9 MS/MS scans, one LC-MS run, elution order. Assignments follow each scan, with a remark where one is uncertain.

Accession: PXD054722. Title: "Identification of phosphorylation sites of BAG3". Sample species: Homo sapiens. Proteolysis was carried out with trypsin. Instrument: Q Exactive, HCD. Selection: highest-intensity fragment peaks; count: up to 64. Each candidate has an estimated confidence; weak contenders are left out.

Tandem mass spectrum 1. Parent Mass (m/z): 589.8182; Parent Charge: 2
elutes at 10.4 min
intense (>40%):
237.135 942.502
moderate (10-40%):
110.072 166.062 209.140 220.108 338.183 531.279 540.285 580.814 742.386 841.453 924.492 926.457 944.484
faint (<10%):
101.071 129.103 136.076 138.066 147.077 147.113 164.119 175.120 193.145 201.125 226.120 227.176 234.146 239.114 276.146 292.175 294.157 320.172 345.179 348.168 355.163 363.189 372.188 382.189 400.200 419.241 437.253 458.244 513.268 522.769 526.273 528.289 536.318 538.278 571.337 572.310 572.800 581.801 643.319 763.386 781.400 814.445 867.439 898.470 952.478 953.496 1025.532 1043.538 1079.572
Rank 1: VHTVVDRPQQ [99%]
Mods: none | Chemical formula: C50H83N17O16 | Precursor error: +1.3 ppm | Taxon: Homo sapiens
Peak labels:
ion	m/z
b2	237.135
y8	942.502
immonium H	110.072
y7	841.453
y9-H2O++	531.279
a2	209.140
y6	742.386
parent-H2O++	580.814
y8-H2O	924.492
y9++	540.285
b3	338.183
internal-HT	239.114
y5	643.319
y4	528.289
b3-H2O	320.172
y3	372.188
b4-H2O	419.241
y1	147.077
internal-PQ	226.120
b4	437.253
internal-TV	201.125
y3-NH3	355.163
y9	1079.572
immonium Q	101.071
b5	536.318

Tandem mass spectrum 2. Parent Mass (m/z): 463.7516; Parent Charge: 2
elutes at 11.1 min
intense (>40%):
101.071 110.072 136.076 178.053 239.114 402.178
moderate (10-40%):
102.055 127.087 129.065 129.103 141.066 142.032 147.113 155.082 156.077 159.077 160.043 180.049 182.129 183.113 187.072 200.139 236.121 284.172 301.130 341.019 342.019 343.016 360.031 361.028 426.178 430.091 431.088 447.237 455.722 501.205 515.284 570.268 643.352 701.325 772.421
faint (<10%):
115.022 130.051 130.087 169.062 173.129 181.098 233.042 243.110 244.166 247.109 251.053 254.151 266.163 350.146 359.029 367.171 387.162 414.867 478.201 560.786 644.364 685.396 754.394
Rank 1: GPSAVPSSPK [75%]
Peak labels:
ion	m/z
y5	515.284
a2	127.087
b2	155.082
y8	772.421
y1-H2O	129.103
y1	147.113
y1-NH3	130.087
y2	244.166
y7	685.396

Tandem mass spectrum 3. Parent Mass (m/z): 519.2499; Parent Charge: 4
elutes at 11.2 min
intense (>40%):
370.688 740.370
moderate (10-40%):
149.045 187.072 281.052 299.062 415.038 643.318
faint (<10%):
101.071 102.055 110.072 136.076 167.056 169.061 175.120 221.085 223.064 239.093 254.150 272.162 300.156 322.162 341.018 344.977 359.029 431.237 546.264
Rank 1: no confident match

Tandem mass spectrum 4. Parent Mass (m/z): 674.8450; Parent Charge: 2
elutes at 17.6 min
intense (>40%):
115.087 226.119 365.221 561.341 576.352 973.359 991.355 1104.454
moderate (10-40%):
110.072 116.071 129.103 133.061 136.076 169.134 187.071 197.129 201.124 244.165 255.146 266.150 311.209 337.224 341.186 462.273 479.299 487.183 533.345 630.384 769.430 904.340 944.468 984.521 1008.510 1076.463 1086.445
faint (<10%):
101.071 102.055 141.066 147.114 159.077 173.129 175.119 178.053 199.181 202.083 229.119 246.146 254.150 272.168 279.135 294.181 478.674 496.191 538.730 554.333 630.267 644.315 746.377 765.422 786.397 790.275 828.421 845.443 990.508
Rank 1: QVHPFHVYPQP [40%]
Peak labels:
ion	m/z
y2-H2O	226.119
immonium H	110.072
immonium Y	136.076
y1	116.071
y3	341.186
b8	1008.510
b7-NH3	828.421
b7	845.443
a1	101.071
b6	746.377
b8-H2O	990.508

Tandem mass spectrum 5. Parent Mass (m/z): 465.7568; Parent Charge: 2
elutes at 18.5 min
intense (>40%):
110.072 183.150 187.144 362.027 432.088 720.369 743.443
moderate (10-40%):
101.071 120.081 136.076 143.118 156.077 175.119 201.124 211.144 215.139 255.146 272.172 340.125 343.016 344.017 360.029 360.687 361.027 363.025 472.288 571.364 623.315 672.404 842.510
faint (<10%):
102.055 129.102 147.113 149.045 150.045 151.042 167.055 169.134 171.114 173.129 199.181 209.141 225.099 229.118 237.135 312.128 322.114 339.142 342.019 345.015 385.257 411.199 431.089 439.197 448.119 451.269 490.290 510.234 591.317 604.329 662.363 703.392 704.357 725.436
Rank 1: PIPGDLYR [40%]
Peak labels:
ion	m/z
y6	720.369
a2	183.150
y1	175.119
y6++	360.687
immonium Y	136.076
y5	623.315
b2	211.144
y3	451.269

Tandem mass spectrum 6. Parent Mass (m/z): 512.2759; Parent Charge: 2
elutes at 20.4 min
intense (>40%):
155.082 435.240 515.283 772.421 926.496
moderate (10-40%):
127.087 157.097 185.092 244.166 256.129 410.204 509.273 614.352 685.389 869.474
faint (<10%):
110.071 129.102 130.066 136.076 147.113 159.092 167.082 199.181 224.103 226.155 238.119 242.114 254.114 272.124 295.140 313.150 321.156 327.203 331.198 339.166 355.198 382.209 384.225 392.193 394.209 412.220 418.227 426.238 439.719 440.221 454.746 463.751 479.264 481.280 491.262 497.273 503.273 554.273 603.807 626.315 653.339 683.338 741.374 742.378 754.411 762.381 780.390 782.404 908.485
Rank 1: PGPSAVPSSPK [99%]
Mods: none | Chemical formula: C45H74N12O15 | Precursor error: -2.4 ppm | Taxon: Homo sapiens
Peak labels:
ion	m/z
y5	515.283
y10	926.496
y9++	435.240
y8	772.421
b2	155.082
y2	244.166
y7	685.389
a2	127.087
y9	869.474
y6	614.352
b6	509.273
b5	410.204
internal-PS	185.092
internal-PSA	256.129
internal-PS-CO	157.097
internal-PSAV	355.198
b5-H2O	392.193
y3	331.198
b4-H2O	321.156
y2-H2O	226.155
a6	481.280
internal-PSA-H2O	238.119
y1-H2O	129.102
y1	147.113
y5-H2O	497.273
b4	339.166
internal-GPS	242.114
internal-GPSA	313.150
y10++	463.751
a5	382.209
b6-H2O	491.262
y8-H2O	754.411
y10-H2O	908.485
b9	780.390
internal-PSS-H2O	254.114
y10-H2O++	454.746
internal-PS-H2O	167.082
internal-GPS-H2O	224.103
parent-H2O++	503.273
y9-H2O++	426.238
y4	418.227
internal-PSS	272.124
b9-H2O	762.381

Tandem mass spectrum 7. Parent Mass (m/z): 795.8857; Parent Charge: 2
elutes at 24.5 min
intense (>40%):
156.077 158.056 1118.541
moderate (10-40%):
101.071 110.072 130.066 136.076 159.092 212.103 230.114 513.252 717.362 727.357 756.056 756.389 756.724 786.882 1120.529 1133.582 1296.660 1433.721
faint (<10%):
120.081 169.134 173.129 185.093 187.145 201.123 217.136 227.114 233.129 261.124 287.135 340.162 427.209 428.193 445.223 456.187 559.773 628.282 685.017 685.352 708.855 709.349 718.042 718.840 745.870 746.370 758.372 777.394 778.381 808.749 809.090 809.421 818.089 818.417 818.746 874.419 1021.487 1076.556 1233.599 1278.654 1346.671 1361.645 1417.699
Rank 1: QTGWPFFVDHNSR [90%]
Mods: none | Chemical formula: C73H99N21O20 | Precursor error: +12.1 ppm | Taxon: Homo sapiens
Peak labels:
ion	m/z
y9	1118.541
immonium W	159.092
immonium H	110.072
y6	727.357
a1	101.071
y4	513.252
b2	230.114
b2-H2O	212.103
immonium F	120.081
y9++	559.773
y7	874.419
y8	1021.487
y11	1361.645
b3	287.135
y5	628.282
b4-NH3	456.187

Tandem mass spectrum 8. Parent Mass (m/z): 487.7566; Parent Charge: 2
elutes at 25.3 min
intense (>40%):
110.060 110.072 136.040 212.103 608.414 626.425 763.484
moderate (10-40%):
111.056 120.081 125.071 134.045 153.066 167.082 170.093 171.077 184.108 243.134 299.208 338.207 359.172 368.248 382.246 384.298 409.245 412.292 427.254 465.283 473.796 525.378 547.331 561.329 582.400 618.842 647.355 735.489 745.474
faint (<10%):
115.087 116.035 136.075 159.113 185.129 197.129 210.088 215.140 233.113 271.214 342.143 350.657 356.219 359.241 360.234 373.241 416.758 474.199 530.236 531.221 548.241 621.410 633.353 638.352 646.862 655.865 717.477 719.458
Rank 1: ELLALDSVD [70%]
Peak labels:
ion	m/z
y1	134.045
b4-H2O	409.245
b3-H2O	338.207
b2	243.134
b4	427.254
a2	215.140
b3	356.219
y1-H2O	116.035
y2	233.113

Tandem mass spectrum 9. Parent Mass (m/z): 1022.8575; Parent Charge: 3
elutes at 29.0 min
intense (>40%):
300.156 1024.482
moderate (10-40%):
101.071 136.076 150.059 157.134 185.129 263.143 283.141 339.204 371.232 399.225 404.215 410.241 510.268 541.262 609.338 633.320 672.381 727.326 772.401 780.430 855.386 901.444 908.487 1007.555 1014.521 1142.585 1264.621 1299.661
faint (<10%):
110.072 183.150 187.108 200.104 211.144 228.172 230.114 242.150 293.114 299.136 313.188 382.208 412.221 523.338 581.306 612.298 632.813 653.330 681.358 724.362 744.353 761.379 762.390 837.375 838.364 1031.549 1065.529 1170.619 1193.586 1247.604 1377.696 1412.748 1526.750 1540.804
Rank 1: AIDVPGQVQVYELQPSNLEADQPLQAIM [99%]
Mods: none | Chemical formula: C135H216N34O45S | Precursor error: +4.1 ppm | Taxon: Homo sapiens
Peak labels:
ion	m/z
b3	300.156
internal-LQP	339.204
a2	157.134
b4	399.225
b2	185.129
a4	371.232
internal-PLQA	410.241
internal-PGQVQV	609.338
b10	1007.555
y2	263.143
immonium Q	101.071
b12	1299.661
internal-PGQVQ	510.268
y1	150.059
y6	672.381
internal-PSNLE	541.262
b8	780.430
immonium Y	136.076
b9	908.487
internal-PGQ	283.141
b14	1540.804
b7	681.358
internal-VPGQ	382.208
internal-PSNLEA	612.298
b11	1170.619
internal-PSN	299.136
internal-LQA	313.188
internal-PSNL	412.221
y14	1526.750
b13	1412.748